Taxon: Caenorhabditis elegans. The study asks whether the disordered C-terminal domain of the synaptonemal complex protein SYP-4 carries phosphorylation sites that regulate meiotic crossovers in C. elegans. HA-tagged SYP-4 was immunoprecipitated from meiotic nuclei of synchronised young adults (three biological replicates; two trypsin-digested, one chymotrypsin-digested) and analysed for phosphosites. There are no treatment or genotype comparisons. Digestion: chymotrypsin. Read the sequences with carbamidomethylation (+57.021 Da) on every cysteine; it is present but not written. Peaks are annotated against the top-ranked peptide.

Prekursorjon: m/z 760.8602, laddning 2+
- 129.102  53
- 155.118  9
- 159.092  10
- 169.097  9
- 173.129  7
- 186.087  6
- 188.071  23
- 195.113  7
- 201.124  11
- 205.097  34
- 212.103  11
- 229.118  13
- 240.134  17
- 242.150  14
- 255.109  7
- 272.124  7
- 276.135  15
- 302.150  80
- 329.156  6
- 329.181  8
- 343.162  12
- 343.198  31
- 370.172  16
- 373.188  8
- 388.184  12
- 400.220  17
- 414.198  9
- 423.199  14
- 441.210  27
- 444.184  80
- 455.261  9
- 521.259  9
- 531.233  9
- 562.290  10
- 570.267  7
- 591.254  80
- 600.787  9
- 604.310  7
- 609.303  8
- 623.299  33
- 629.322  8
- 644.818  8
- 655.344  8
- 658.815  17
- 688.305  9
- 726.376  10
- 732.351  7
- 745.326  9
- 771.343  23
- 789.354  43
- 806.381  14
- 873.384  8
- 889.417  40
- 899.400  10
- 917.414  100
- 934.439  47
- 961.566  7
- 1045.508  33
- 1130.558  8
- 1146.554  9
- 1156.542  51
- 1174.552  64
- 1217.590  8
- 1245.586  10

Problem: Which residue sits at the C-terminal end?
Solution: It is tryptophan (W).

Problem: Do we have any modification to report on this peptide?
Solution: Modifications to report: none.

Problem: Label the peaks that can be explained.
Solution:
y1 205.097
y2 276.135
y5 604.310
b3 329.156
b4 444.184
b5 591.254
b6 688.305
b7 789.354
b8 917.414
b9 1045.508
b10 1174.552
b11 1245.586
b11(2+) 623.299
b12(2+) 658.815
b2-NH3 255.109
b7-H2O 771.343
b8-H2O 899.400
b10-H2O 1156.542
a8 889.417
a10 1146.554
a11 1217.590
int. EAA 272.124
int. KEA 329.181
int. KEAA 400.220
int. PTQK 455.261
int. PTQKEA 655.344
Imm-W 159.092

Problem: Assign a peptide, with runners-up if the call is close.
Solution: DRGDFPTQKEAAW
Assignment confidence: 99%

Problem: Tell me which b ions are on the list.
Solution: b3, b4, b5, b6, b7, b8, b9, b10, b11 and b12.

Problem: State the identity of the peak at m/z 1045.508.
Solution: The peak at m/z 1045.508 is b9: the first 9 residues (DRGDFPTQK), charge 1+.